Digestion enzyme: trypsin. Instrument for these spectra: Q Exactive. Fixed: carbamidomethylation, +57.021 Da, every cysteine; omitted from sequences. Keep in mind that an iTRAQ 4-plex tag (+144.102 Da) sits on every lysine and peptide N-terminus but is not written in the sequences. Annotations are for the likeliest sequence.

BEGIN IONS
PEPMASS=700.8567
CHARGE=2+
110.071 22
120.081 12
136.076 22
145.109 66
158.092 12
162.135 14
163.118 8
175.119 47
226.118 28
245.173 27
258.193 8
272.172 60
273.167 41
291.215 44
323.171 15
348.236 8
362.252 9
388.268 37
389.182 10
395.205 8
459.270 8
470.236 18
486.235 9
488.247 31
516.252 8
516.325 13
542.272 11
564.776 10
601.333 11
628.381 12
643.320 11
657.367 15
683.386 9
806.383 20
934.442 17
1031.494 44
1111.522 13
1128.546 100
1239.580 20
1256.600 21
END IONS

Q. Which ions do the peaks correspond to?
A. [(175.119, "y1"), (395.205, "y3"), (542.272, "y4"), (643.320, "y5"), (806.383, "y6"), (934.442, "y7"), (1031.494, "y8"), (516.252, "y8++"), (1128.546, "y9"), (564.776, "y9++"), (273.167, "b1"), (158.092, "y1-NH3"), (1111.522, "y9-NH3"), (245.173, "a1"), (226.118, "internal PQ"), (323.171, "internal PPQ"), (389.182, "internal PQY"), (486.235, "internal PPQY"), (120.081, "imm. F"), (136.076, "imm. Y"), (145.109, "whole tag")]

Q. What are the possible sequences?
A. QPPQYTFGYR, probability 0.99

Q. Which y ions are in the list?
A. y1, y3, y4, y5, y6, y7, y8 and y9.

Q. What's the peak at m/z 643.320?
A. mz=643.320; ion=y5; description=the last 5 residues (TFGYR), charge 1+

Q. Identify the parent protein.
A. Protein CIMAP1C (CIMAP1C, Q810P2), residues 138 to 147.

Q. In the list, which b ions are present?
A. b1.